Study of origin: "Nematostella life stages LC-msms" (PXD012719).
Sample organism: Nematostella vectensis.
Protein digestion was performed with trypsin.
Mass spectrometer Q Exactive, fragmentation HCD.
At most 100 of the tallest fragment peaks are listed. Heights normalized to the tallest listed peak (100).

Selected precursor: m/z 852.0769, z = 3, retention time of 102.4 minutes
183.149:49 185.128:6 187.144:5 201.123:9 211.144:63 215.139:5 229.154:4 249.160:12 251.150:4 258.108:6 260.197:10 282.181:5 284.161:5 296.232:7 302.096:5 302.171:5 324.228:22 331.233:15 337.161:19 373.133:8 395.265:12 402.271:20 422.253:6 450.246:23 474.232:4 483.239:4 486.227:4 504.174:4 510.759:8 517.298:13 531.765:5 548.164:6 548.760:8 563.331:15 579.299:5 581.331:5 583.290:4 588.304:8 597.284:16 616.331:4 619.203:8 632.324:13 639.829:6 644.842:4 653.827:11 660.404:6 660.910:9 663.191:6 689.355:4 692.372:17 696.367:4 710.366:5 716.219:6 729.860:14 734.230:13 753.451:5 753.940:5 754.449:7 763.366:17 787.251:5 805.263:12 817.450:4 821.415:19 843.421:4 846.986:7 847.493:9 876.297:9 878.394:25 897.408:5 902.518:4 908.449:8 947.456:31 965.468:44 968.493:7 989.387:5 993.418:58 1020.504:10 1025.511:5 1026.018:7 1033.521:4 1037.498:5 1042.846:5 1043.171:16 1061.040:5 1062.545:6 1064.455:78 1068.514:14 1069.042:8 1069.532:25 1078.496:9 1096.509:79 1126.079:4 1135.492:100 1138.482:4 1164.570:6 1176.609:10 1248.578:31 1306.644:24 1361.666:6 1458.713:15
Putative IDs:
1. AQHILEESGMPLIAADDMDDAAIK: confident, 99%
Formula: C108H176N28O39S2; Backbone bonds with an ion: 20 of 23; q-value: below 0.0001; Organism: Nematostella vectensis; Observed mass: 2553.209 Da; Stretches of unproven order: A1-H3, I23-K24
Interpreted peaks:
mz,ion
183.149,int. PL-CO
185.128,int. IA
211.144,int. PL
251.150,int. HI
258.108,int. AAD
260.197,y2
302.096,int. ADD
324.228,int. PLI
331.233,y3
337.161,b3
373.133,int. AADD
395.265,int. PLIA
402.271,y4
422.253,a4
450.246,b4
474.232,b9-H2O 2+
483.239,b9 2+
517.298,y5
548.760,b10 2+
563.331,b5
581.331,int. PLIAAD
597.284,b11 2+
632.324,y6
653.827,b12 2+
692.372,b6
710.366,b13 2+
729.860,y14 2+
763.366,y7
821.415,b7
878.394,y8
908.449,b8
947.456,b9-H2O
965.468,b9
993.418,y9
1064.455,y10
1068.514,a10
1078.496,b10-H2O
1096.509,b10
1135.492,y11
1248.578,y12
1306.644,b12
1361.666,y13
1458.713,y14